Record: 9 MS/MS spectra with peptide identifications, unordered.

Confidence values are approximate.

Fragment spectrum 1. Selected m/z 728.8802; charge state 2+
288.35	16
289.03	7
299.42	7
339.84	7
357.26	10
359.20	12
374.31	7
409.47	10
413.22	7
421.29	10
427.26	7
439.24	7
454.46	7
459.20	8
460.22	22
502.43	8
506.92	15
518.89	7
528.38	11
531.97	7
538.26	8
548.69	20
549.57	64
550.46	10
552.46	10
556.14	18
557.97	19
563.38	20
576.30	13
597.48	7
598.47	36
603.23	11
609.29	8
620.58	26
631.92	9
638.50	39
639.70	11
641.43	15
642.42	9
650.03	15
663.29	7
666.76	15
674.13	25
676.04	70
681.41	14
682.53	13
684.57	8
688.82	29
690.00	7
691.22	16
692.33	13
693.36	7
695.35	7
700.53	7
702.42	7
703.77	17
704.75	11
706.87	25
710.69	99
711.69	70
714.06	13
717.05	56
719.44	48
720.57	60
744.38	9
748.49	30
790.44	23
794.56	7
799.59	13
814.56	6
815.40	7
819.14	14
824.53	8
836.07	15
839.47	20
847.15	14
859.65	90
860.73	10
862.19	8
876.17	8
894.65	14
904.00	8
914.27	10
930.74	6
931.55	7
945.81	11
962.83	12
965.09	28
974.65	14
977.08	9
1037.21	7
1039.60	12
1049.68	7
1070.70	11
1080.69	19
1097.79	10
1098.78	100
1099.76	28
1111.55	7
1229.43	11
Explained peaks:
- y5+, 549.57
- y6+ +A, 620.58
- y9+ +PAA, 859.65
- y10+ +A, 930.74
- y12+ +PA, 1098.78
- b3+ +SEA, 288.35
- b4+ +A, 359.20
- b7+ +PAA, 598.47
- b8+ +P, 695.35
- b9-H2O+, 748.49
- precursor-H2O++, 719.44
- y5+ 13C, 550.46
- y9+ 13C, 860.73
- y12+ 13C, 1099.76
ID: SEAAPAAPAAAPPAEK[Label:13C(6)15N(2)] (98%)

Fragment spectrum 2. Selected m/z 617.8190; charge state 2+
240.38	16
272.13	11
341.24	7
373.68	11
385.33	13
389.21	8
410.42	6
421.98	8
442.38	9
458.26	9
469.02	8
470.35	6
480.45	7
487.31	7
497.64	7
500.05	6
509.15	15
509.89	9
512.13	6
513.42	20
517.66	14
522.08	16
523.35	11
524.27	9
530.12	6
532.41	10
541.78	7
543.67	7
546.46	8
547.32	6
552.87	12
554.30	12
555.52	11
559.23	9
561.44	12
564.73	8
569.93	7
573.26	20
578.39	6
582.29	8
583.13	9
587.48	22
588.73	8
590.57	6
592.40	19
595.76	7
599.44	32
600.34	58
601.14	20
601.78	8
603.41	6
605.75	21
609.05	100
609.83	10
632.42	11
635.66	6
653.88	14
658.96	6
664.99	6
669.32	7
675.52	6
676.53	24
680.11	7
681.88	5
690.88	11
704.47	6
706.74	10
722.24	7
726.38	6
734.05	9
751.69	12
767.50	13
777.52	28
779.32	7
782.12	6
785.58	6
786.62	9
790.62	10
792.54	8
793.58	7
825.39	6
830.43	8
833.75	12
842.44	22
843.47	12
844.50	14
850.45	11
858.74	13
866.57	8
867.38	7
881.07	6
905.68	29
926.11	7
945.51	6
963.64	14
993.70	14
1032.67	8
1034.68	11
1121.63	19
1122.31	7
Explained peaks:
- y2+ +SR[Label:13C(6)15N(4)], 272.13
- y3+ +L, 385.33
- y4+ +Q, 513.42
- y5+ +Y, 676.53
- y6+ +T, 777.52
- y7+ +Q, 905.68
- y8+ +E, 1034.68
- y9+ +S, 1121.63
- y9++, 561.44
- b4+, 458.26
- b7+ +TYQ, 850.45
- b8+ +L, 963.64
- b6-H2O+, 704.47
- b8-H2O+, 945.51
- b9-H2O+, 1032.67
- precursor-H2O++, 609.05
ID: ISEQTYQLSR[Label:13C(6)15N(4)] (99%)

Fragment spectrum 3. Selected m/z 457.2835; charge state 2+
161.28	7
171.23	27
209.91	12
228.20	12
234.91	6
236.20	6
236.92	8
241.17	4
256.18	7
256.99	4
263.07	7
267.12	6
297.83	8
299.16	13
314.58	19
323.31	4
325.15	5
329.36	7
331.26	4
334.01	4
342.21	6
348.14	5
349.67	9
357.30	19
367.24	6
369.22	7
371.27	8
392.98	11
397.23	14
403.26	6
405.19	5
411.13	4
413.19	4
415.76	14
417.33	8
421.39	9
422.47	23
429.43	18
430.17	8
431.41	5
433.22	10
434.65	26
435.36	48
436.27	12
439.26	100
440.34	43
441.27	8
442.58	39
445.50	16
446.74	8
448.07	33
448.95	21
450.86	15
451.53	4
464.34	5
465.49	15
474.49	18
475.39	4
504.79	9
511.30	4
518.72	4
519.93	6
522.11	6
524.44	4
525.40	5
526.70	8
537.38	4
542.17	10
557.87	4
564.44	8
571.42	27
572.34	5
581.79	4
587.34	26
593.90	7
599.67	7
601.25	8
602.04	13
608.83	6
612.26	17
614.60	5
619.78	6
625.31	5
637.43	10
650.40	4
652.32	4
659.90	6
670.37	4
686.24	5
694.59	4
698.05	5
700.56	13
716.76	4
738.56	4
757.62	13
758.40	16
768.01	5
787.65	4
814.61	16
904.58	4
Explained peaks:
- y2+ +TK[Label:13C(6)15N(2)], 256.18
- y3+ +F, 403.26
- y4+ +A, 474.49
- y5+ +L, 587.34
- y6+ +L, 700.56
- y7+ +G, 757.62
- y8+ +G, 814.61
- b5-H2O+, 422.47
- precursor-H2O++, 448.07
- y4+ 13C, 475.39
ID: VGGLLAFTK[Label:13C(6)15N(2)] (99%)

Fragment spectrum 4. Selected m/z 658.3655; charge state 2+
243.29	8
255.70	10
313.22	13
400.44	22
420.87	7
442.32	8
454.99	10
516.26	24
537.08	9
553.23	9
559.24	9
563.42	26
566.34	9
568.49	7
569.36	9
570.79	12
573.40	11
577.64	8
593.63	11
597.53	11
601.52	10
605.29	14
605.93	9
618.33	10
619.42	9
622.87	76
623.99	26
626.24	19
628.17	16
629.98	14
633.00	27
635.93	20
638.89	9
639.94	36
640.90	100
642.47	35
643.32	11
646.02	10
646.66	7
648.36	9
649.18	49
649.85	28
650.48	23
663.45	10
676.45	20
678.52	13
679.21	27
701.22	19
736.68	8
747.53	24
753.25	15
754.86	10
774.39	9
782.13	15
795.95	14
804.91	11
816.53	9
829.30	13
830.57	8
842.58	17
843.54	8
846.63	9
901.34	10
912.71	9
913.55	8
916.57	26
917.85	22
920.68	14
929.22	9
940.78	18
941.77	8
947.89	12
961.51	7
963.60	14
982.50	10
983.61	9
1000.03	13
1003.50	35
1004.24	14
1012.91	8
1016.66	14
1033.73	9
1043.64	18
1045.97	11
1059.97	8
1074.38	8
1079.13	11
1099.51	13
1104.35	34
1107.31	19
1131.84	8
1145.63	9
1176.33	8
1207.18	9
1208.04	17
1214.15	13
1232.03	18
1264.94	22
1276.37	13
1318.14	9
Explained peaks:
- y3+ +GAR[Label:13C(6)15N(4)], 313.22
- y4+ +S, 400.44
- y5+ +Y, 563.42
- y6+ +L, 676.45
- y7+ +A, 747.53
- y8+ +V, 846.63
- y11+ +LGE, 1145.63
- y11++, 573.40
- y12++ +V, 622.87
- b6+, 569.36
- b9+ +ALY, 916.57
- b10+ +S, 1003.50
- b12+ +GA, 1131.84
- a5+, 442.32
- precursor-H2O++, 649.18
ID: AVLGEVALYSGAR[Label:13C(6)15N(4)] (99%)

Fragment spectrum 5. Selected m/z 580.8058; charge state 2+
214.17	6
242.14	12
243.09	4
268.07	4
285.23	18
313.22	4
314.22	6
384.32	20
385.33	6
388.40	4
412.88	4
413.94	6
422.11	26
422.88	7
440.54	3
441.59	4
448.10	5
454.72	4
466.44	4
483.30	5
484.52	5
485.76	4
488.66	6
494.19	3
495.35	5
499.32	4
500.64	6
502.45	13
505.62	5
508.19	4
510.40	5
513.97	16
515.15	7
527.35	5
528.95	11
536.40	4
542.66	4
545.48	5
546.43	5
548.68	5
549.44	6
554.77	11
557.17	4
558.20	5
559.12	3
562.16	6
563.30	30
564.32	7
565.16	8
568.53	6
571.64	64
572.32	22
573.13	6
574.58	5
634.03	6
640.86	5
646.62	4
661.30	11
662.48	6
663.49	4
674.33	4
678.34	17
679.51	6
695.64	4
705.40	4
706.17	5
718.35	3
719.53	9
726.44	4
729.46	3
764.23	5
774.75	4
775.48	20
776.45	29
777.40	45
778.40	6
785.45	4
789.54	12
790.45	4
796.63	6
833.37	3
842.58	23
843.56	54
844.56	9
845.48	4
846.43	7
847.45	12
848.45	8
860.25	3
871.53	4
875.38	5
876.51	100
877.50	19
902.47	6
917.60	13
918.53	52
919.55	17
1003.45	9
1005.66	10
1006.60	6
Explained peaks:
- y2+ +SK[Label:13C(6)15N(2)], 242.14
- y6+, 678.34
- y7+ +V, 777.40
- y8+ +V, 876.51
- b3+ +NGI, 285.23
- b4+ +V, 384.32
- b5+ +V, 483.30
- y6-NH3+, 661.30
- b7-H2O+, 729.46
- b9-NH3+, 902.47
- precursor-H2O++, 571.64
- b4+ 13C, 385.33
- y6+ 13C, 679.51
- y7+ 13C, 778.40
- y8+ 13C, 877.50
ID: NGIVVYTDGSK[Label:13C(6)15N(2)] (99%)

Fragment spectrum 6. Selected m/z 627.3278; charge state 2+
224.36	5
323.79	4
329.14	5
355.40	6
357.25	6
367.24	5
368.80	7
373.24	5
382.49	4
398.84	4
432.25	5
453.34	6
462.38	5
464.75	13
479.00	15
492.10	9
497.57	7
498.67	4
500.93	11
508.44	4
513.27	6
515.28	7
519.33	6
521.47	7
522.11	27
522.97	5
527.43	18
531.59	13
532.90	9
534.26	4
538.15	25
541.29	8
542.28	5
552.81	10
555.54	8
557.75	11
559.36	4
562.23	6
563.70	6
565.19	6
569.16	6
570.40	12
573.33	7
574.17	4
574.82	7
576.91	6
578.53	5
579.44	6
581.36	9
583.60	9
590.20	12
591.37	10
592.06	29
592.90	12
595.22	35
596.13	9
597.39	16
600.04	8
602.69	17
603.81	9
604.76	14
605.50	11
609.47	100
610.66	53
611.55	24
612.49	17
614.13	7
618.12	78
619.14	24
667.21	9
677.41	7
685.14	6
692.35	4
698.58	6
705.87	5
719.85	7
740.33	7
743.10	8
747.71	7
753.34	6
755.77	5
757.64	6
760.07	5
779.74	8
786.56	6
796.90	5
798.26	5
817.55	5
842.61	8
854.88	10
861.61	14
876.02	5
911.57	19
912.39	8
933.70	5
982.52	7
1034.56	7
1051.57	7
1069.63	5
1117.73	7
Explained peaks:
- y4+, 513.27
- y5+ +G, 570.40
- y9+, 911.57
- y10+ +A, 982.52
- y10++, 492.10
- y11++ +A, 527.43
- b12+, 1069.63
- y3-H2O+, 367.24
- b8-NH3+, 667.21
- b12-H2O+, 1051.57
- b7-H2O+ or y6-H2O+, 609.47
- precursor-H2O++, 618.12
- y9+ 13C, 912.39
ID: EAAAGNIGGQTVR[Label:13C(6)15N(4)] (99%)

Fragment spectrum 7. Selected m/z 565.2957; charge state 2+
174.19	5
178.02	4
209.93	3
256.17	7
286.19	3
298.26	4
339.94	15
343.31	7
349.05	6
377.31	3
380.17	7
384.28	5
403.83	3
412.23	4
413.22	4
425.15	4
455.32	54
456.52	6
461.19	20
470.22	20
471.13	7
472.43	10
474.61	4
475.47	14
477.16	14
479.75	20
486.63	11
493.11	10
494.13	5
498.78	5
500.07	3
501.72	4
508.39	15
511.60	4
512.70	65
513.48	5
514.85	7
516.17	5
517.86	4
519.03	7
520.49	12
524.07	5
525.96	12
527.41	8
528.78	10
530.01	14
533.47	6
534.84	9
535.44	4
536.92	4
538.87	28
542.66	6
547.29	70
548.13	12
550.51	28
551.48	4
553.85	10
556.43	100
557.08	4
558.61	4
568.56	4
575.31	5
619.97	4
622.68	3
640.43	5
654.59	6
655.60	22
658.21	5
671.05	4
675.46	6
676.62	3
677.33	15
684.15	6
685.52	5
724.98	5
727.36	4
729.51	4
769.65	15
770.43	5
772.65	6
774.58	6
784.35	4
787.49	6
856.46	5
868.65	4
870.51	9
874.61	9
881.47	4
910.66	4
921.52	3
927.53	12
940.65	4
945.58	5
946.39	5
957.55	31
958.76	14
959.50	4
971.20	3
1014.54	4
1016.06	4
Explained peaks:
- y3+ +QAR[Label:13C(6)15N(4)], 384.28
- y4+ +A, 455.32
- y5+ +I, 568.56
- y6+ +S, 655.60
- y7+ +N, 769.65
- y8+ +T, 870.51
- y9+ +S, 957.55
- b5+, 475.47
- b7+ +SI, 675.46
- b9+ +AQ, 874.61
- b10+ +A, 945.58
- y9-NH3+, 940.65
- b4-H2O+, 343.31
- b8-NH3+, 729.51
- b10-H2O+, 927.53
- precursor-H2O++, 556.43
- b7+ 13C, 676.62
ID: TASTNSIAQAR[Label:13C(6)15N(4)] (99%)

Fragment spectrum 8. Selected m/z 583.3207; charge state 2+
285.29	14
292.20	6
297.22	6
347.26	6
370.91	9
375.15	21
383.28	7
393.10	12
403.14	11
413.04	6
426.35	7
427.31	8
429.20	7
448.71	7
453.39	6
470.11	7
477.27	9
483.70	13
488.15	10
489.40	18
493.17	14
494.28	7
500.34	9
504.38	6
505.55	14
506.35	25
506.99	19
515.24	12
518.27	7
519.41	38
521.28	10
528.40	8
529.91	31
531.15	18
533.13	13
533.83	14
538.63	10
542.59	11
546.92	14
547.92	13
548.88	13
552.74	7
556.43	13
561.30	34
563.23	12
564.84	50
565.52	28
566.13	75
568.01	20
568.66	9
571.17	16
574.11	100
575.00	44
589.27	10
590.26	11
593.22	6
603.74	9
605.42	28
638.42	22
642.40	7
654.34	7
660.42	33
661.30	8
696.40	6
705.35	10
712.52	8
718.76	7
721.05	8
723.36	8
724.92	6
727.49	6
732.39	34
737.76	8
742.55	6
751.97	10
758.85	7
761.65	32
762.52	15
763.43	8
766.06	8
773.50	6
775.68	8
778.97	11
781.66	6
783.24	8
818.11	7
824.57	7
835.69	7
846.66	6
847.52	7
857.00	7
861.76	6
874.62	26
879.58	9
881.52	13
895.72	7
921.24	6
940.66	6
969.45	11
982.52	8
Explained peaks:
- y5+, 561.30
- y6+ +V, 660.42
- y7+ +L, 773.50
- y8+ +T, 874.62
- y9++ +Y, 519.41
- b3+ +GAY, 292.20
- b4+ +T, 393.10
- b5+ +L, 506.35
- b6+ +V, 605.42
- b9+ +TFS, 940.66
- y6-H2O+, 642.40
- b4-H2O+, 375.15
- precursor-H2O++, 574.11
- y6+ 13C, 661.30
ID: GAYTLVTFSAK[Label:13C(6)15N(2)] (99%)

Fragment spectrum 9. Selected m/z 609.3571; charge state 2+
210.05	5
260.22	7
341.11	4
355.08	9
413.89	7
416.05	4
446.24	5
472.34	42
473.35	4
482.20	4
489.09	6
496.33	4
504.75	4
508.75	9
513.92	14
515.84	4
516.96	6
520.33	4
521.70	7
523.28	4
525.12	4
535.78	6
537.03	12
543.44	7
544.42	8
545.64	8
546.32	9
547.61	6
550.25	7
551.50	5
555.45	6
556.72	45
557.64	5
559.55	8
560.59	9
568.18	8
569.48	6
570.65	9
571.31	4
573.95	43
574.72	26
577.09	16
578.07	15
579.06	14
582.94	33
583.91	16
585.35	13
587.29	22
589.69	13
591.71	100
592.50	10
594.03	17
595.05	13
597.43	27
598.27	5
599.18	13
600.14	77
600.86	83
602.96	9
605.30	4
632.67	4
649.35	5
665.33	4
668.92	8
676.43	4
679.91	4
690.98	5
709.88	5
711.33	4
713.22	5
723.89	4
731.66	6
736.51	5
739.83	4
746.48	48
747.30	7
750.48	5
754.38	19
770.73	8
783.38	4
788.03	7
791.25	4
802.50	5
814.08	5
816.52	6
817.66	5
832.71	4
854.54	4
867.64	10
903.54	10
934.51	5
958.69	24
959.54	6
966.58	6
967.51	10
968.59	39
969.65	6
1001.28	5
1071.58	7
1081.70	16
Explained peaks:
- y4+, 482.20
- y5+ +S, 569.48
- y7+ +GQ, 754.38
- y8+ +I, 867.64
- y9+ +T, 968.59
- y10+ +I, 1081.70
- b6+, 649.35
- b9+ +SPT, 934.51
- b8-NH3+, 816.52
- precursor-H2O++, 600.14
- y9+ 13C, 969.65
ID: K[Label:13C(6)15N(2)]ITIGQSPTEK[Label:13C(6)15N(2)] (99%)

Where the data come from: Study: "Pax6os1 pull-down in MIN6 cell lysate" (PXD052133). In terms of species, the sample is from Mus musculus. RNA pull-down to identify proteins binding the lncRNA Pax6os1 in the mouse insulinoma beta cell line MIN6. In vitro transcribed aptamer-tagged Pax6os1 or a control Slc16a1 3' UTR RNA was incubated with heavy or light SILAC-labelled MIN6 lysates respectively, and the eluates were mixed and analysed in two replicate sets. Recorded for this sample: strain: MIN6; material: cell lysate; treatment: RNA pull-down; bait: Pax6os1 (heavy) mixed with Slc16a1 3' UTR control (light). The proteins had been digested by trypsin. Spectra were acquired by CID fragmentation; the instrument was Orbitrap Fusion. Fragment tolerance: 0.5 m/z.